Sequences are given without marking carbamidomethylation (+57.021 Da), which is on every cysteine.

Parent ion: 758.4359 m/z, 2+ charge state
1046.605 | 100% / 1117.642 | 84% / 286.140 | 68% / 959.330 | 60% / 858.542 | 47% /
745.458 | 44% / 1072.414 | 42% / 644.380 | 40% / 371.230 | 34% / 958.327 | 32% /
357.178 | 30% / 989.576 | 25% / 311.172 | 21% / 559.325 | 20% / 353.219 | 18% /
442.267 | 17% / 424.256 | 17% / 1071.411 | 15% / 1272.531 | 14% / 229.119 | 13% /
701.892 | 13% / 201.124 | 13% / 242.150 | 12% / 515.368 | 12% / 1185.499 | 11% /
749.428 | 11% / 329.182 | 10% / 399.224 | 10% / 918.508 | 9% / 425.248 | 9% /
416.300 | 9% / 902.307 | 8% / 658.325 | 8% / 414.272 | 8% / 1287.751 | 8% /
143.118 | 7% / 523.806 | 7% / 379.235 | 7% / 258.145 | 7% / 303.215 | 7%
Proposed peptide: LDGLAGMLTEVLRK
Posterior probability: 0.99
Formula: C66H118N18O20S; Calculated monoisotopic mass: 1514.8490 Da; Explained intensity: 67%; Cleavages seen: 11 of 13; Organism: Homo sapiens; Observed mass: 1514.857 Da
Peak annotations:
1046.605 | 100% y9 / 1117.642 | 84% y10 / 286.140 | 68% b3 / 959.330 | 60% n/a / 858.542 | 47% y7 /
745.458 | 44% y6 / 1072.414 | 42% n/a / 644.380 | 40% y12++ / 371.230 | 34% a4 / 958.327 | 32% n/a /
357.178 | 30% internal DGLA / 989.576 | 25% y8 / 311.172 | 21% n/a / 559.325 | 20% y10++ / 353.219 | 18% n/a /
442.267 | 17% n/a / 424.256 | 17% n/a / 1071.411 | 15% n/a / 1272.531 | 14% n/a / 229.119 | 13% b2 /
701.892 | 13% y13++ / 201.124 | 13% a2 / 242.150 | 12% internal GLA / 515.368 | 12% y4 / 1185.499 | 11% n/a /
749.428 | 11% prec-H2O++ / 329.182 | 10% n/a / 399.224 | 10% b4 / 918.508 | 9% n/a / 425.248 | 9% n/a /
416.300 | 9% y3 / 902.307 | 8% n/a / 658.325 | 8% b7 / 414.272 | 8% n/a / 1287.751 | 8% y12 /
143.118 | 7% n/a / 523.806 | 7% y9++ / 379.235 | 7% n/a / 258.145 | 7% a3 / 303.215 | 7% y2

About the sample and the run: Sampled organism(s): Homo sapiens. Protein digestion was performed with trypsin. Fragmentation = HCD.